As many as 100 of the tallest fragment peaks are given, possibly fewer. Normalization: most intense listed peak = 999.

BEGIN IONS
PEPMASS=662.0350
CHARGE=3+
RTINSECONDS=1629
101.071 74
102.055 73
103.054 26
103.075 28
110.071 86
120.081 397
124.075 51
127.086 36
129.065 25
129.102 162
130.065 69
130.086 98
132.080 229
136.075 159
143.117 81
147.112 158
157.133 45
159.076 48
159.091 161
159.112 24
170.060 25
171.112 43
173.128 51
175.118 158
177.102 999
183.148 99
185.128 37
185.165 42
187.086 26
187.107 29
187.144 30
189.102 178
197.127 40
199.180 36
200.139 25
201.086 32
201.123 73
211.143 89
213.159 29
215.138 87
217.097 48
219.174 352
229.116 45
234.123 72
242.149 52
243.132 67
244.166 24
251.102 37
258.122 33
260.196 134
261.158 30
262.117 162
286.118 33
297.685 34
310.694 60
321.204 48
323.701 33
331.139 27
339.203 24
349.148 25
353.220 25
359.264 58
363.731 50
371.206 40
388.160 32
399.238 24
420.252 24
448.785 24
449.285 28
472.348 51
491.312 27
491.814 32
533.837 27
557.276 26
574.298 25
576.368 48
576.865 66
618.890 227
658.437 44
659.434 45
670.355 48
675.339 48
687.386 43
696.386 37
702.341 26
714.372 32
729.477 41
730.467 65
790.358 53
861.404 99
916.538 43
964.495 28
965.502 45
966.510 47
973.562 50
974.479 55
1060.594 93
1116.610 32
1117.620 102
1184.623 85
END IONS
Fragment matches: a1 at 101.071 | immonium E at 102.055 | immonium F at 120.081 | y1 at 175.118 | b2 at 242.149 | b5-NH3 at 557.276 | b5 at 574.298 | b6-NH3 at 670.355 | y6 at 675.339 | b6 at 687.386 | y7 at 790.358 | y8 at 861.404 | y9 at 974.479 | y11 at 1184.623
Suggested sequence: QLAFNLLPLLADEQGSVR (confidence 50%); alternatively QLAFNLLPLIADEQGSVR (confidence 50%)

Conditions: The digesting enzyme was trypsin. The measurements used Q Exactive HF as the mass spectrometer and HCD for fragmentation.